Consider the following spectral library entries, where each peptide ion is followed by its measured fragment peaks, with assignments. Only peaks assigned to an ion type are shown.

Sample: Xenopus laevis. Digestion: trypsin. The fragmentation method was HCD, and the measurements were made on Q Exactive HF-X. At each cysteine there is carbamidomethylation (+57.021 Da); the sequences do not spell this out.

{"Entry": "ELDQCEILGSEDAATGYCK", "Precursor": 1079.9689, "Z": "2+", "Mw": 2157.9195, "m_z": [101.071, 129.102, 130.086, 133.043, 136.076, 147.113, 215.139, 225.124, 243.134, 244.092, 272.070, 289.097, 289.132, 290.080, 307.143, 322.139, 340.151, 357.177, 403.164, 404.124, 418.139, 468.209, 470.206, 486.219, 527.227, 533.165, 618.255, 627.280, 629.227, 646.250, 699.312, 757.279, 758.271, 770.349, 775.293, 860.375, 870.361, 871.354, 885.375, 888.375, 996.410, 1014.421, 1101.450, 1140.463, 1158.471, 1271.555, 1384.644, 1513.685, 1673.708], "intensity": [5, 16, 3, 7, 3, 5, 12, 7, 10, 21, 7, 5, 3, 21, 36, 3, 18, 13, 14, 5, 3, 21, 10, 6, 33, 10, 3, 4, 4, 15, 31, 13, 4, 48, 15, 4, 5, 4, 36, 11, 4, 12, 22, 10, 100, 63, 22, 9, 9], "annotation": ["imm(Q)", "y1-H2O", "y1-NH3", "imm(C(cam))", "imm(Y)", "y1", "a2", "b2-H2O", "b2", "int DQ", "int CE-H2O", "int QC", "y2-H2O", "int CE", "y2", "int TGY", "b3-H2O", "int LDQ", "int CEI", "int DQC", "int QCE", "b4-H2O", "y3", "b4", "y4", "int DQCE", "a5", "y12-H2O^2+", "b5-NH3", "b5", "y6", "b6-H2O", "b6-NH3", "y7", "b6", "a7", "b7-H2O", "b7-NH3", "y8", "b7", "y9-H2O", "y9", "y10", "y11-H2O", "y11", "y12", "y13", "y14", "y15"]}
Certainty: 0.99